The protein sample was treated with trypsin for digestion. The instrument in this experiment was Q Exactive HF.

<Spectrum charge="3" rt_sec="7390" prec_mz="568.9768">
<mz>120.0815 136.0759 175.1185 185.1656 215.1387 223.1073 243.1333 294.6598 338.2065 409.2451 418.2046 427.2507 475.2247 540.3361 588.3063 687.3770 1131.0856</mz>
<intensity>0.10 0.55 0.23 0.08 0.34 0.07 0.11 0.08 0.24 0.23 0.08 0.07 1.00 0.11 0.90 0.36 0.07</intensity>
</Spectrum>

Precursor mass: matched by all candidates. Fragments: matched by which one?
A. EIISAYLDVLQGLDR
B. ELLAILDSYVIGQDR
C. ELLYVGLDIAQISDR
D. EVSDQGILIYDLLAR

Candidate B: ELLAILDSYVIGQDR. b and y ion matches: 4 for A, 9 for B, 2 for C and 1 for D.

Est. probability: 0.99
Labelled peaks: y1 +R = 175.1185, y3 +QD = 418.2046, y4 +G = 475.2247, y5 +I = 588.3063, y5^2 = 294.6598, y6 +V = 687.3770, b2 +EL = 243.1333, b4 +LA = 427.2507, b5 +I = 540.3361, b3-H2O = 338.2065, b4-H2O = 409.2451, a2 = 215.1387, imm. Y = 136.0759